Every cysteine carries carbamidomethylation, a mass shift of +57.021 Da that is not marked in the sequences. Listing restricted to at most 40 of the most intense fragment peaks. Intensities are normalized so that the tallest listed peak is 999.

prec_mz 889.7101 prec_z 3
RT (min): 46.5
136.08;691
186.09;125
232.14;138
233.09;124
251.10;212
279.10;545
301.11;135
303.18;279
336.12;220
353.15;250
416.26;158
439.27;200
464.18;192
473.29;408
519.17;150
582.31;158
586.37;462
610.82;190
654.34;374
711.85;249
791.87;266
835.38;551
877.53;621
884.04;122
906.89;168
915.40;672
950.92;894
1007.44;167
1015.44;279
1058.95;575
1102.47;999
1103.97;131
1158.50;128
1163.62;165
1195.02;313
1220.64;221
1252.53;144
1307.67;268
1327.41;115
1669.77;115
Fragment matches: 232.14 = y(2) +GR, 303.18 = y(3) +A, 416.26 = y(4) +L, 473.29 = y(5) +G, 586.37 = y(6) +L, 877.53 = y(8) +YK, 439.27 = y(8)^2, 1163.62 = y(12), 582.31 = y(12)^2, 1220.64 = y(13) +G, 610.82 = y(13)^2, 1307.67 = y(14) +S, 654.34 = y(14)^2, 711.85 = y(15)^2 +D, 791.87 = y(16)^2 +C, 1669.77 = y(17) +S, 835.38 = y(17)^2, 915.40 = y(18)^2 +C, 950.92 = y(19)^2 +A, 1015.44 = y(20)^2 +E, 1058.95 = y(21)^2 +S, 1102.47 = y(22)^2 +S, 1195.02 = y(24)^2 +GQ, 1252.53 = y(25)^2 +D, 279.10 = b(2) +YD, 336.12 = b(3) +G, 464.18 = b(4) +Q, 906.89 = y(18)-NH3^2, 251.10 = a(2), 884.04 = precursor-NH3^3, 186.09 = int GQ, 301.11 = int DGQ, 136.08 = imm(Y)
Shortlist: {"YDGQSSEACSCDSGGGGDYKLGLAGR": 0.99}
Modified residues: only the fixed ones
Formula: C106H163N33O44S2
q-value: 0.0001
Protein match: Extracellular sulfatase Sulf-2 (Sulf2, Q8CFG0)
Position in protein: 499-524
Organism: Mus musculus
Measured neutral mass: 2666.108 Da

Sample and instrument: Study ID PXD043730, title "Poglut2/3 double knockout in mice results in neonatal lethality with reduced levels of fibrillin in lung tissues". The sample under study is from Mus musculus. Enzyme used for proteolysis: trypsin. Acquired on Q Exactive with HCD.